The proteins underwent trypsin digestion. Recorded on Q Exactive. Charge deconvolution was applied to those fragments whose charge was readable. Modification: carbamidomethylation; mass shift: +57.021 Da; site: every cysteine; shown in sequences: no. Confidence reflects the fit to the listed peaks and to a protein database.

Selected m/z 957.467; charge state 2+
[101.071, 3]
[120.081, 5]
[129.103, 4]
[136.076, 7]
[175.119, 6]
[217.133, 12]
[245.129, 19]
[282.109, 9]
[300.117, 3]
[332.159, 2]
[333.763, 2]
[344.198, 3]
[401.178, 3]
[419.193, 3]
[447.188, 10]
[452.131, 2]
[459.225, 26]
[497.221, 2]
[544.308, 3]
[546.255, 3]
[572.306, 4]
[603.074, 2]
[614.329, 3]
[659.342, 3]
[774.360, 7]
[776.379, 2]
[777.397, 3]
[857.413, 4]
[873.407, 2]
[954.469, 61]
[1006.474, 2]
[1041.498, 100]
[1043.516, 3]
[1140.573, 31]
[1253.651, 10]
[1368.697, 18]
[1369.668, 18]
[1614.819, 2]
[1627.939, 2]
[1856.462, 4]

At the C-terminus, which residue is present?
R (arginine).

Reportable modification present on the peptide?
No, there is none to report.

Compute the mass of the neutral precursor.
With 1.00728 as the proton mass, (m/z − 1.00728) × 2 = 1912.919 Da.

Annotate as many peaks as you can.
175.12 y1 +R, 614.33 y4 +YLY, 857.41 y7 +GGE, 954.47 y8 +P, 1041.50 y9 +S, 1140.57 y10 +V, 1253.65 y11 +L, 1614.82 y14 +FVD, 300.12 b3 +DSP, 447.19 b4 +F, 546.26 b5 +V, 774.36 b7 +DL, 282.11 b3-H2O, 419.19 a4, 217.13 internal PF-CO, 245.13 internal PF, 332.16 internal SPF, 344.20 internal PFV, 459.23 internal PFVD, 572.31 internal PFVDL, 120.08 imm(F), 136.08 imm(Y)

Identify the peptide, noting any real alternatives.
DSPFVDLVSPGGEYLYR [confident]